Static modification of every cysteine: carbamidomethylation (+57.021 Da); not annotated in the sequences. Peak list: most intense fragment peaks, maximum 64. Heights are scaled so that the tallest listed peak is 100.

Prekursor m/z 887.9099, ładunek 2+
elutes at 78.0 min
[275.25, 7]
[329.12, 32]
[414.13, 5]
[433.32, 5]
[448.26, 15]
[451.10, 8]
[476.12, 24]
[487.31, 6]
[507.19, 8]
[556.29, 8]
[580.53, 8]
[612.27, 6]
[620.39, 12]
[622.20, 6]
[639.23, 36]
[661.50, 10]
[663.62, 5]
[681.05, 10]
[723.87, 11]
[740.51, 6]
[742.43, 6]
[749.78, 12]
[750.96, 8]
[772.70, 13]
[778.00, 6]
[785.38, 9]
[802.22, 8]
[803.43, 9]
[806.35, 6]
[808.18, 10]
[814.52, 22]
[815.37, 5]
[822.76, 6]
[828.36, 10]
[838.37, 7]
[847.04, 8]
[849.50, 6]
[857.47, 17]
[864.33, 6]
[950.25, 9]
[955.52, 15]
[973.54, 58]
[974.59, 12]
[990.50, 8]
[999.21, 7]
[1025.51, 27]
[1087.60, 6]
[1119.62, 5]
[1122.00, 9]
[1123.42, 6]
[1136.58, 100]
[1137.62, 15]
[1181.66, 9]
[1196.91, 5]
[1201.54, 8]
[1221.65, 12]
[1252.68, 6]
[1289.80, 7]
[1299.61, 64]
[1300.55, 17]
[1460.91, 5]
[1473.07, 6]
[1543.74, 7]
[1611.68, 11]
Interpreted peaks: y2 +KK 275.25, y4 +PD 487.31, y6 +SS 661.50, y9 +SPQ 973.54, y10 +Y 1136.58, y11 +Y 1299.61, y12^2 +F 723.87, b2 +[Formyl]-WN 329.12, b3 +F 476.12, b4 +Y 639.23, b5 +Y 802.22, b9 1201.54, y5-18 556.29, y9-18 955.52, y10-17 1119.62, y13-17 1543.74, b4-17 622.20, b5-17 785.38, b13-17 1611.68, a3 448.26, y9 iso1 974.59, y10 iso1 1137.62, y11 iso1 1300.55
Call: [Formyl]-WNFYYSPQSSPDKK
ID confidence: 0.85
Chemical formula: C83H111N19O25
Error: +3.0 ppm
Matched intensity: 58%
Backbone bonds with an ion: 8 of 13
Organism: Homo sapiens
Order not fixed by the main ion series: W1-N2, S6-Q8, P11-D12

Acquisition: Source organism: Homo sapiens. The sample: material: blood plasma, immunodepleted of 14 abundant proteins. The protein sample was treated with trypsin for digestion. Fragmentation: CID; instrument: LTQ Orbitrap Elite. Fragments were measured at unit resolution, so match them within 0.5 m/z.